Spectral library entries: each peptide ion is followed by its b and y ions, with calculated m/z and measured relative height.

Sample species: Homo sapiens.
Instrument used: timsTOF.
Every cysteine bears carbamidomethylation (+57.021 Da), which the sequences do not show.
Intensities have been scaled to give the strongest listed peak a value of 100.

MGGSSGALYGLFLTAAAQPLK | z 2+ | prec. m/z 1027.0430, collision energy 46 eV
357.250 100 y3
485.308 64 y4
548.213 63 b7
556.345 94 y5
627.382 38 y6
661.297 67 b8
698.420 53 y7
799.467 41 y8
824.361 65 b9
912.551 28 y9
994.466 67 b11
1059.620 50 y10
1172.704 30 y11
1229.725 53 y12
1254.619 30 b13
1505.873 35 y14

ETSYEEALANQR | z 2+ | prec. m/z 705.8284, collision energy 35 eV
231.098 58 b2
303.178 46 y2
417.220 64 y3
481.193 46 b4
488.258 66 y4
601.342 100 y5
610.235 27 b5
672.379 64 y6
739.278 23 b6
801.421 93 y7
810.315 19 b7
923.399 14 b8
930.464 30 y8
994.436 19 b9
1093.527 23 y9
1180.559 65 y10
1281.607 21 y11

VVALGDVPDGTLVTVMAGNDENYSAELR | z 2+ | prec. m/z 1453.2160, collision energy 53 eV
440.287 51 b5
555.314 47 b6
575.315 75 y5
654.382 100 b7
1096.491 33 y9
1236.683 70 b13
1267.555 58 y11
1338.592 80 y12
1469.633 33 y13

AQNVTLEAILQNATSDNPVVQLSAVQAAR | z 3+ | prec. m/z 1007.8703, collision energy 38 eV
314.146 44 b3
317.193 31 y3
413.214 68 b4
445.252 58 y4
472.270 43 y9^2+
514.262 14 b5
544.320 98 y5
615.357 34 y6
619.864 58 y12^2+
627.346 29 b6
676.886 61 y13^2+
702.389 100 y7
756.389 51 b7
777.915 37 y15^2+
815.473 36 y8
827.426 77 b8
828.439 78 y16^2+
863.958 26 y17^2+
920.979 51 y18^2+
940.510 36 b9
943.532 33 y9
985.008 78 y19^2+
1041.551 28 y20^2+
1042.600 28 y10
1053.594 22 b10
1098.093 46 y21^2+
1133.611 14 y22^2+
1141.669 21 y11
1181.652 30 b11
1198.132 39 y23^2+
1238.722 67 y12
1295.695 20 b12
1305.198 43 y25^2+
1352.765 22 y13
1467.791 27 y14
1669.839 19 b16